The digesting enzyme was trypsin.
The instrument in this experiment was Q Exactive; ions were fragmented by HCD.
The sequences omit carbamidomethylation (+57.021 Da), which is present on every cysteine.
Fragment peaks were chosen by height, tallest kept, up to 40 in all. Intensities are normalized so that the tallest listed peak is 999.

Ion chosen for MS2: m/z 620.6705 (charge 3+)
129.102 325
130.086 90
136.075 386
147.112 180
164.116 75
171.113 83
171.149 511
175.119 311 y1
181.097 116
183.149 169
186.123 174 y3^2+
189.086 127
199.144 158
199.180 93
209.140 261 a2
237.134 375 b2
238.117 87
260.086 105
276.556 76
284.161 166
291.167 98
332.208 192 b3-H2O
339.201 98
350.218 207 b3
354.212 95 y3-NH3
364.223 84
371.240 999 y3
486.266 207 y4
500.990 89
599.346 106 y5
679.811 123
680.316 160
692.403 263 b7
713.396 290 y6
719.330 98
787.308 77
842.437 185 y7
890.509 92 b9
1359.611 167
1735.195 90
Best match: HVLITAGPTQENIDPVR
Confidence in the match: high
Mods: none; Monoisotopic mass: 1858.9901 Da; Precursor error: -0.2 ppm; Explained intensity: 50%; Bonds covered: 10 of 16; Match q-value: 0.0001; Order not fixed by the main ion series: H1-V2, I4-G7, P8-T9, P15-V16